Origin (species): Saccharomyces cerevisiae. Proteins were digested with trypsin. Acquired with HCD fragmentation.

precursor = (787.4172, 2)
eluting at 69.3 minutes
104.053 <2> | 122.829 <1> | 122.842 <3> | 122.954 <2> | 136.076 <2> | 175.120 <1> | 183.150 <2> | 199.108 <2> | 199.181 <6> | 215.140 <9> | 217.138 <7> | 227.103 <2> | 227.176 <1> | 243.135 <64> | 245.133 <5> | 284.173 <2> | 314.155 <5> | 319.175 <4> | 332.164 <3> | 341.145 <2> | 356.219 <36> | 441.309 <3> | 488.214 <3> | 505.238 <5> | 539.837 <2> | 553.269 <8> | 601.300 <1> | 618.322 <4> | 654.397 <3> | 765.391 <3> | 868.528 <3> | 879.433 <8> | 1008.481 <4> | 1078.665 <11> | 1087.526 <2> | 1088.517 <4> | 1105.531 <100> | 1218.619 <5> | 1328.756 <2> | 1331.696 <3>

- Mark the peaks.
  y1 +R at 175.120 | y3 +GS at 319.175 | y5 +GE at 505.238 | y6 +I at 618.322 | y7 +F at 765.391 | y8 +N at 879.433 | y9 +E at 1008.481 | y10 +P at 1105.531 | y10(2+) at 553.269 | y11 +I at 1218.619 | y12 +L at 1331.696 | b2 +LE at 243.135 | b3 +L at 356.219 | y5-NH3 at 488.214 | y6-NH3 at 601.300 | y10-H2O at 1087.526 | a2 at 215.140 | int. PE-CO at 199.108 | int. LI-CO at 199.181 | int. PE at 227.103 | int. LI at 227.176 | int. PEN at 341.145

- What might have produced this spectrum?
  {"LELIPENFIGEGSR": "near certain"}

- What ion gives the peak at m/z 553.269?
  m/z 553.269 = y10(2+); the last 10 residues (PENFIGEGSR), charge 2+.

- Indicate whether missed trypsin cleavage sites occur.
  Count: 0.

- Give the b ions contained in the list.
  b2 and b3.

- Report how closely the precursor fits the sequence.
  Error +3.2 ppm vs. calculated m/z 787.4147.